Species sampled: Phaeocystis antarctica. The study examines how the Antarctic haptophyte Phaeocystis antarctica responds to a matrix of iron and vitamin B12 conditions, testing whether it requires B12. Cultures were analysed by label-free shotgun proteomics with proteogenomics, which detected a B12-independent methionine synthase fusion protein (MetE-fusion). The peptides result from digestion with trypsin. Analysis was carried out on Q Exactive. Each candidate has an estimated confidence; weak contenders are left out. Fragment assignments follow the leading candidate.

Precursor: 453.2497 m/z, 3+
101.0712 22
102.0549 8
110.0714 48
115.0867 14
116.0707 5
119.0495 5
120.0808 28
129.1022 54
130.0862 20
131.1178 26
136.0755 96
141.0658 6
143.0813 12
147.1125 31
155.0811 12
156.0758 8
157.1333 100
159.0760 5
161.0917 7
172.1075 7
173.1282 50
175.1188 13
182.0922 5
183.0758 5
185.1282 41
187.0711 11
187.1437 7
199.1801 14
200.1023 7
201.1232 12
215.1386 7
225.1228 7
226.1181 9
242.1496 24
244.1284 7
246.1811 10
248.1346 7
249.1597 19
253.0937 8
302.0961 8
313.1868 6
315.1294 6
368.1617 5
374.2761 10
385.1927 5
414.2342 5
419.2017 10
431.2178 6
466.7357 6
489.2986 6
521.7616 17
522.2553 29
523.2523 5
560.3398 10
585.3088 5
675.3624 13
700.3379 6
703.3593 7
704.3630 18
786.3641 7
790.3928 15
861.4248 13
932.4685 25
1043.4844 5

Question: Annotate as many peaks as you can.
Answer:
| m/z | ion |
|---|---|
| 157.1333 | a2 |
| 129.1022 | y1-H2O |
| 185.1282 | b2 |
| 147.1125 | y1 |
| 522.2553 | y10-NH3 2+ |
| 932.4685 | y9 |
| 101.0712 | imm. Q |
| 130.0862 | y1-NH3 |
| 521.7616 | y10-H2O 2+ |
| 790.3928 | y7 |
| 861.4248 | y8 |
| 675.3624 | y6 |
| 560.3398 | y5 |
| 374.2761 | y3 |
| 246.1811 | y2 |
| 302.0961 | internal ADD |
| 431.2178 | y8 2+ |
| 489.2986 | y4 |
| 313.1868 | internal IQA |
| 466.7357 | y9 2+ |
| 414.2342 | internal ADKV |

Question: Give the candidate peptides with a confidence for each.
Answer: ALIQAADDADKVK
Match confidence: 0.99
Other candidates: n/a